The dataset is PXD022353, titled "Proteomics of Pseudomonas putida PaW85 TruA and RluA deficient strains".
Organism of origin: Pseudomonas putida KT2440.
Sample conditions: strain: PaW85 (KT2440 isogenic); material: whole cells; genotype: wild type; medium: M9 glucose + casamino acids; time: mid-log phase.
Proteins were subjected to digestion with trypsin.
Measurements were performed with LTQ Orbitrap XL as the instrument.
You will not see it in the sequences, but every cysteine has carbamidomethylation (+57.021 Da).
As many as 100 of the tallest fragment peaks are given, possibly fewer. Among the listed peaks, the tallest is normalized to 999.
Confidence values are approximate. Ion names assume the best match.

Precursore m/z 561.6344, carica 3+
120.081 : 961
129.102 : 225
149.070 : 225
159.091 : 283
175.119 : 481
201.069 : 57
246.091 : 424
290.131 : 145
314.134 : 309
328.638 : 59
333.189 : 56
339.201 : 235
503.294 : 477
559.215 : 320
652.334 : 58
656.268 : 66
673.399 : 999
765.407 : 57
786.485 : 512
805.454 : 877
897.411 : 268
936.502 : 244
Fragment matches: 673.399 [y7], 786.485 [y8], 175.119 [y1], 503.294 [y5], 246.091 [b2], 559.215 [b5], 314.134 [int(PDT)], 897.411 [b8], 339.201 [int(PLQ)], 656.268 [b6], 652.334 [int(PDTPLQ)], 333.189 [y3]
Peptide call: MNPDTPLQLLGGISAR
Certainty: confident
Chemical formula: C72H123N21O23S | Calculated mass: 1681.8821 Da | Precursor mass error: -0.5 ppm | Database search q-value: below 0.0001 | Protein: JmjC domain-containing protein (PP_4017, Q88FR6) | Neutral mass: 1681.881 Da | Order not shown by the fragments: M1-N2, P3-T5, L7-Q8, L10-G11, G12-I13, S14-A15